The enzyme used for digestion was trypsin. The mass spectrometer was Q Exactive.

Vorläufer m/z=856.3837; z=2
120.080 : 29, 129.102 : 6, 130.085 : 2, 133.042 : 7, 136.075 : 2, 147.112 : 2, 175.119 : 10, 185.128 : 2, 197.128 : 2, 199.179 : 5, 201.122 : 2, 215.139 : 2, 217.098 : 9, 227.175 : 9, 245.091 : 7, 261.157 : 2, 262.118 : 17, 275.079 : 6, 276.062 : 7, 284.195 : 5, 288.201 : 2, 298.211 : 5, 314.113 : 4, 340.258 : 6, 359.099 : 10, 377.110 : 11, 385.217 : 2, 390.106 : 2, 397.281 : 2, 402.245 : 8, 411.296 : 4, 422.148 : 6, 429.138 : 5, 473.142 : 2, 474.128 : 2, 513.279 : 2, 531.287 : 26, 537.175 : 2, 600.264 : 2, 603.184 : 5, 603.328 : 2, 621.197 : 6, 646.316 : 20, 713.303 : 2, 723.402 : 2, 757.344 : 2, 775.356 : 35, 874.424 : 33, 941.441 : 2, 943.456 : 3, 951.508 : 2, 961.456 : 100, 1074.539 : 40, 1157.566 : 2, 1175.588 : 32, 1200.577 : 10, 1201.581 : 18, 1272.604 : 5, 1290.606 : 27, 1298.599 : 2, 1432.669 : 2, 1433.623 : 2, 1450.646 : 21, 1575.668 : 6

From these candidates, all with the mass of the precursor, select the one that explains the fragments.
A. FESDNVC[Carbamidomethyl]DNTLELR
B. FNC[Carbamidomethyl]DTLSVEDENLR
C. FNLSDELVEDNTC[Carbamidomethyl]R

B, sequence FNC[Carbamidomethyl]DTLSVEDENLR. Matching b and y ions: 2 for A, 15 for B and 3 for C.

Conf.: 99%
Fragment annotation:
175.119 y1
288.201 y2
402.245 y3
531.287 y4
646.316 y5
775.356 y6
874.424 y7
961.456 y8
1074.539 y9
1175.588 y10
1290.606 y11
1450.646 y12
262.118 b2
422.148 b3
537.175 b4
385.217 y3-NH3
513.279 y4-H2O
757.344 y6-H2O
1157.566 y10-H2O
1272.604 y11-H2O
1433.623 y12-NH3
245.091 b2-NH3
621.197 b5-NH3
197.128 TL-H2O internal
201.122 LS internal
215.139 TL internal
275.079 NC[Carbamidomethyl] internal
276.062 C[Carbamidomethyl]D internal
359.099 C[Carbamidomethyl]DT-H2O internal
377.110 C[Carbamidomethyl]DT internal
390.106 NC[Carbamidomethyl]D internal
120.080 imm. F
133.042 imm. C(cam)